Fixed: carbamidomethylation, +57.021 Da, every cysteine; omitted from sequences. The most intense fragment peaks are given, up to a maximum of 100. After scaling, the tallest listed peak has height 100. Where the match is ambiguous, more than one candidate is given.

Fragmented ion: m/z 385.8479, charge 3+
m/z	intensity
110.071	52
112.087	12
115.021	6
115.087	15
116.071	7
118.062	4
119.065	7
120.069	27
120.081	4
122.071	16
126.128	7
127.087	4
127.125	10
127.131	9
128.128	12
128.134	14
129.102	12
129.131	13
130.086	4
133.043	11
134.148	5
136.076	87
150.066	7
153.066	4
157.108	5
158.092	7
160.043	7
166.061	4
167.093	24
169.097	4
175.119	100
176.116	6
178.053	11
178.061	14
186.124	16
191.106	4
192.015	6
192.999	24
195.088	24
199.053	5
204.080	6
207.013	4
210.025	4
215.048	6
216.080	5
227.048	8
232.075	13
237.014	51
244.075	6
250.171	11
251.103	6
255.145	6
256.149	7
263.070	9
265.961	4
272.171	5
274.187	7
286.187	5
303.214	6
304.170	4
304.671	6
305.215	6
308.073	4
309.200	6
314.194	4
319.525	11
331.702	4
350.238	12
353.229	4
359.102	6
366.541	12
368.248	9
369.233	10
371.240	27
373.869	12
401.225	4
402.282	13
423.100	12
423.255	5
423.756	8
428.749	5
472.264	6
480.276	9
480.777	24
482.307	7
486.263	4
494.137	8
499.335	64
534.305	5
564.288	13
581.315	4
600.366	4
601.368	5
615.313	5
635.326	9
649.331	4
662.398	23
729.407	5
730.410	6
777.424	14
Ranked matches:
* ACM[Oxidation]DYPVRK (prob. 99%)
Chemical formula: C48H78N14O15S2
Bond coverage: 6 of 8
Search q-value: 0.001
Neutral mass: 1154.522 Da
Annotated peaks:
mz,ion
136.08,imm Y
499.34,y4
662.40,y5
777.42,y6
232.08,b2
402.28,y3
129.10,y1-H2O
112.09,imm R-NH3
423.10,internal CM[Oxidation]D
250.17,y4++
133.04,imm C(cam)
494.14,b4
482.31,y4-NH3
303.21,y2
204.08,a2
286.19,y2-NH3
331.70,y5++
130.09,y1-NH3
353.23,internal PVR

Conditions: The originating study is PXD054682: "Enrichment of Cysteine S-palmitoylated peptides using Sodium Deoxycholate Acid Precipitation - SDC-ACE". Species listed for the study: Acyrthosiphon pisum and Mus musculus. Sample details: material: tissue membrane protein fraction (pooled TMT mix of six tissues); tmt channels: kidney, heart, brain, liver, brown adipose tissue, white adipose tissue (2 replicates each), tissue mixture; extract: SDC-ACE enriched de-palmitoylated peptides; method: TMTpro labelling, high pH RP fractionation, Orbitrap Exploris 480, HCD; fraction: high pH fraction 02. Protein cleavage by trypsin. Precursor fragmentation: HCD.